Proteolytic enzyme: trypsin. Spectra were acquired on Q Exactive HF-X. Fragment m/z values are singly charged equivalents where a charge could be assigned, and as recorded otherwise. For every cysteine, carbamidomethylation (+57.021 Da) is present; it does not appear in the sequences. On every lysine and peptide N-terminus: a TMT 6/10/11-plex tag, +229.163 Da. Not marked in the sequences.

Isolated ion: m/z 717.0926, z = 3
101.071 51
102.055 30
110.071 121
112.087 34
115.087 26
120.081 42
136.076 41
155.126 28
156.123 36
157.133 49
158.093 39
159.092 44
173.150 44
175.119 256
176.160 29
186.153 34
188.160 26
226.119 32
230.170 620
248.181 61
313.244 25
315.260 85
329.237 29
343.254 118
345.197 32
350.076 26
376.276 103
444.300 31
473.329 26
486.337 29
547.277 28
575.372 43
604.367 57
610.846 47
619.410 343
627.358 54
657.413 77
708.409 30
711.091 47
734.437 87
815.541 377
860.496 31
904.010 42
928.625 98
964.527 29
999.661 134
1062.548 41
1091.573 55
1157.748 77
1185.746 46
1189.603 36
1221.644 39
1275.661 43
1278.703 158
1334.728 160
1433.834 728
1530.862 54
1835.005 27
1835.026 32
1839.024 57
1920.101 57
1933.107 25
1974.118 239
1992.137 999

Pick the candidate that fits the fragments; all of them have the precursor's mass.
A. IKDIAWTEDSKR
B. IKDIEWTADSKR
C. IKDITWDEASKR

Answer: A (IKDIAWTEDSKR). b and y ions matched to peaks: 13 for A, 11 for B and 9 for C.

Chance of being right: 0.99
Identified fragments: {"immonium E": 102.055, "immonium R-NH3": 112.087, "y1-NH3": 158.093, "immonium W": 159.092, "y1": 175.119, "tag ion": 230.170, "a1": 315.260, "b1": 343.254, "y3": 619.410, "internal KDIA": 657.413, "p-H2O+++": 711.091, "y4": 734.437, "b3": 815.541, "y11++": 904.010, "b4": 928.625, "y6": 964.527, "b5": 999.661, "a6": 1157.748, "b6": 1185.746, "y8": 1221.644, "y9": 1334.728, "b9": 1530.862}